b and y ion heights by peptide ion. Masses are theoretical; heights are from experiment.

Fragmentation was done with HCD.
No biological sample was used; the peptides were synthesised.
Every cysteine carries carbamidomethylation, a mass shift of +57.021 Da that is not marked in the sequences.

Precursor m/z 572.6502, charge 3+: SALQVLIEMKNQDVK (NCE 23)
147.113 ... 0.03 y1,
159.076 ... 0.26 b2,
246.181 ... 0.14 y2,
272.160 ... 0.14 b3,
400.219 ... 0.07 b4,
431.726 ... 0.04 y7(2+),
496.247 ... 0.05 y8(2+),
499.287 ... 0.05 b5,
552.790 ... 0.09 y9(2+),
603.310 ... 0.03 y5,
609.332 ... 0.30 y10(2+),
612.372 ... 0.02 b6,
658.866 ... 0.69 y11(2+),
722.895 ... 0.87 y12(2+),
731.405 ... 0.02 y6,
735.885 ... 0.02 b13(2+),
779.437 ... 1.00 y13(2+),
814.956 ... 0.06 y14(2+),
862.445 ... 0.02 y7,
991.488 ... 0.02 y8,
1104.572 ... 0.01 y9

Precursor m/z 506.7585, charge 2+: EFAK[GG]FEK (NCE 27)
147.113 ... 0.36 y1,
276.155 ... 0.30 y2,
277.118 ... 0.19 b2,
368.703 ... 0.18 y5(2+),
423.224 ... 0.97 y3,
442.237 ... 0.11 y6(2+),
590.293 ... 0.11 b4,
665.362 ... 0.55 y4,
736.399 ... 1.00 y5,
883.467 ... 0.16 y6

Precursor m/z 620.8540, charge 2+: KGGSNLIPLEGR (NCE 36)
175.119 ... 0.11 y1,
186.124 ... 0.02 b2,
232.140 ... 0.26 y2,
243.145 ... 0.01 b3,
330.177 ... 0.02 b4,
361.183 ... 0.02 y3,
444.220 ... 0.02 b5,
474.267 ... 0.02 y4,
557.304 ... 0.08 b6,
571.320 ... 1.00 y5,
670.388 ... 0.14 b7,
684.404 ... 0.28 y6,
797.488 ... 0.14 y7,
911.531 ... 0.11 y8,
998.563 ... 0.06 y9,
1009.568 ... 0.01 b10,
1055.584 ... 0.16 y10,
1112.606 ... 0.45 y11

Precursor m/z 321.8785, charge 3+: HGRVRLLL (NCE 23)
132.102 ... 0.17 y1,
176.098 ... 0.04 b3(2+),
245.186 ... 0.04 y2,
303.683 ... 0.10 b5(2+),
360.225 ... 0.07 b6(2+),
413.785 ... 1.00 y7(2+),
416.767 ... 0.16 b7(2+),
514.371 ... 0.02 y4,
613.440 ... 0.04 y5

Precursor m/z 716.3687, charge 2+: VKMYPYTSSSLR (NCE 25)
175.119 ... 0.02 y1,
228.171 ... 0.29 b2,
359.211 ... 0.18 b3,
455.735 ... 0.06 y8(2+),
462.267 ... 0.01 y4,
522.274 ... 0.20 b4,
537.267 ... 0.06 y9(2+),
549.299 ... 0.02 y5,
650.347 ... 0.03 y6,
666.834 ... 0.18 y11(2+),
813.410 ... 0.04 y7,
910.463 ... 1.00 y8,
1073.526 ... 0.33 y9,
1204.567 ... 0.49 y10

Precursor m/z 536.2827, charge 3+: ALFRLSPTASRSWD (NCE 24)
134.045 ... 0.13 y1,
185.128 ... 0.29 b2,
244.653 ... 0.01 b4(2+),
301.195 ... 0.02 b5(2+),
320.124 ... 0.02 y2,
344.711 ... 0.16 b6(2+),
361.167 ... 0.08 y6(2+),
393.237 ... 0.09 b7(2+),
443.761 ... 0.12 b8(2+),
460.217 ... 0.59 y8(2+),
479.279 ... 0.04 b9(2+),
488.298 ... 0.05 b4,
503.733 ... 0.03 y9(2+),
522.795 ... 0.02 b10(2+),
563.257 ... 0.05 y4,
600.846 ... 0.05 b11(2+),
601.382 ... 0.08 b5,
638.326 ... 0.04 y11(2+),
644.362 ... 0.08 b12(2+),
650.289 ... 0.39 y5,
688.414 ... 0.58 b6,
711.860 ... 1.00 y12(2+),
721.326 ... 0.50 y6,
737.402 ... 0.20 b13(2+),
768.402 ... 0.08 y13(2+),
822.374 ... 0.20 y7,
886.515 ... 0.07 b8,
919.427 ... 0.16 y8

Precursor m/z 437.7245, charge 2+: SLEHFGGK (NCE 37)
147.113 ... 0.23 y1,
201.123 ... 0.30 b2,
204.134 ... 0.26 y2,
261.156 ... 0.48 y3,
273.145 ... 0.21 y5(2+),
337.666 ... 0.03 y6(2+),
394.208 ... 0.04 y7(2+),
408.224 ... 1.00 y4,
467.225 ... 0.09 b4,
545.283 ... 0.37 y5,
614.293 ... 0.03 b5,
674.326 ... 0.33 y6,
787.410 ... 0.03 y7